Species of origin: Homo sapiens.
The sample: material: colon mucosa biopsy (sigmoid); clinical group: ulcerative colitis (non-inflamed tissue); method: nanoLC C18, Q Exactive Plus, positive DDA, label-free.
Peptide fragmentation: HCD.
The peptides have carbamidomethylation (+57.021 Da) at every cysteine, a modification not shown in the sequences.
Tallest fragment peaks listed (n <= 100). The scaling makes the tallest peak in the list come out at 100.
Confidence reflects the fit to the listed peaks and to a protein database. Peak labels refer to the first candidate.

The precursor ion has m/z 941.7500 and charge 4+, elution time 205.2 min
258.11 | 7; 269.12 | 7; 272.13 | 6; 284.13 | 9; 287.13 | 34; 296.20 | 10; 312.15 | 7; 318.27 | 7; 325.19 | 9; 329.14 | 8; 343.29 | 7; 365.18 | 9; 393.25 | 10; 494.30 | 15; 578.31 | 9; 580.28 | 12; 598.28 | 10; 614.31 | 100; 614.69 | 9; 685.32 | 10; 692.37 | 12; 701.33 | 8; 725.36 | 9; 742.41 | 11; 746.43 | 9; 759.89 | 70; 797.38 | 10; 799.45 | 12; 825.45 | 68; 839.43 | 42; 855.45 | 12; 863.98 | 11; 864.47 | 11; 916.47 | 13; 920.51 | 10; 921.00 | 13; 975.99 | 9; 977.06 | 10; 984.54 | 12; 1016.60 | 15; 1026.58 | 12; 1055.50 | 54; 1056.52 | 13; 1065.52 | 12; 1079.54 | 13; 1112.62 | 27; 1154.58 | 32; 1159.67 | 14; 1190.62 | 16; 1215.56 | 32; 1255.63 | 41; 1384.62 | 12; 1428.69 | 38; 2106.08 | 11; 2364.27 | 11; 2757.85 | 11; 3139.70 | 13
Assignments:
int GQT-H2O	269.12
int VGD	272.13
int GQT	287.13
b3-H2O	312.15
y3	393.25
y4	494.30
int PYATF	580.28
b14^2	799.45
y7	825.45
b15-NH3^2	855.45
b16^2	920.51
b17^2	977.06
b18^2	1026.58
y9	1055.50
b20^2	1112.62
y10	1154.58
y11	1255.63
Best candidate: LSEDKKNIILEEGKEILVGDVGQTVDDPYATFVK via the M+1 peak
Match probability: 0.90
Alternatives: none close
Molecular formula: C168H272N40O57; Calculated mass: 3761.9615 Da; Species: Homo sapiens; Residues the ladder does not order: L1-K14, E15-I16, G19-D20, V21-Q23, P28-A30, F32-K34